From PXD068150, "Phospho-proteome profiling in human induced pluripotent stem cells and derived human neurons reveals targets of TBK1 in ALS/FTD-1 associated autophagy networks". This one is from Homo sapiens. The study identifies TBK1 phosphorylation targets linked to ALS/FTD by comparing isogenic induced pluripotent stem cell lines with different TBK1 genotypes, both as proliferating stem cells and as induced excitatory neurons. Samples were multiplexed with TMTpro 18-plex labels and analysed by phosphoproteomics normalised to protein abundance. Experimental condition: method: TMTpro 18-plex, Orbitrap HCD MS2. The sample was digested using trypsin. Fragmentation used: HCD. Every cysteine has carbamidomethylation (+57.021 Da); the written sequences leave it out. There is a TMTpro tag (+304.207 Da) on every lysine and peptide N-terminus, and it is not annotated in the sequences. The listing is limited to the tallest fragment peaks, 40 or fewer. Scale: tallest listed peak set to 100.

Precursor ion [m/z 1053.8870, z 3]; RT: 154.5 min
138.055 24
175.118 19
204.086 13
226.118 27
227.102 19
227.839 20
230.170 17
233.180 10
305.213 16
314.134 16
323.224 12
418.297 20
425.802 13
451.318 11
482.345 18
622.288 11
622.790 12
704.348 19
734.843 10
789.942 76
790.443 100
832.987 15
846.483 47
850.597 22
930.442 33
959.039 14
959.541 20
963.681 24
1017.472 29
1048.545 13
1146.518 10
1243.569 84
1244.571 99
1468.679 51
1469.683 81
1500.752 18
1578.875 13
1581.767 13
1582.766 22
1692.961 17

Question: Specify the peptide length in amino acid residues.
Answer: It contains 22 residues.

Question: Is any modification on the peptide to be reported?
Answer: The answer is no.

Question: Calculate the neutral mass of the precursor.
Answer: M = (m/z − 1.00728) × 3 = 3158.639 Da.

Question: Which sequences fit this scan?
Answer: LKLPNCEDLPQPESPEAANCIR (high)

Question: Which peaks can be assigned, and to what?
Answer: 175.118 [y1], 226.118 [internal PQ], 227.102 [internal PE], 305.213 [whole tag], 314.134 [internal PES], 418.297 [b1], 425.802 [b2++], 482.345 [b3++], 622.288 [y11++], 622.790 [y11++ iso1], 704.348 [y6], 734.843 [y13++], 789.942 [b8++], 790.443 [b8++ iso1], 846.483 [b9++], 850.597 [b2], 930.442 [y8], 959.039 [b11++], 959.541 [b11++ iso1], 963.681 [b3], 1017.472 [y9], 1146.518 [y10], 1243.569 [y11], 1244.571 [y11 iso1], 1468.679 [y13], 1469.683 [y13 iso1], 1578.875 [b8], 1581.767 [y14], 1582.766 [y14 iso1]

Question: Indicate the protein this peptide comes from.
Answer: Inactive tyrosine-protein kinase transmembrane receptor ROR1 (ROR1, Q01973), residues 277 to 298.

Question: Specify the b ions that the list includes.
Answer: b1, b2, b3, b8, b9 and b11.

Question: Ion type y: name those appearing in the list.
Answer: y1, y6, y8, y9, y10, y11, y13 and y14.

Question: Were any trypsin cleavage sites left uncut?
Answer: 1 (after K2).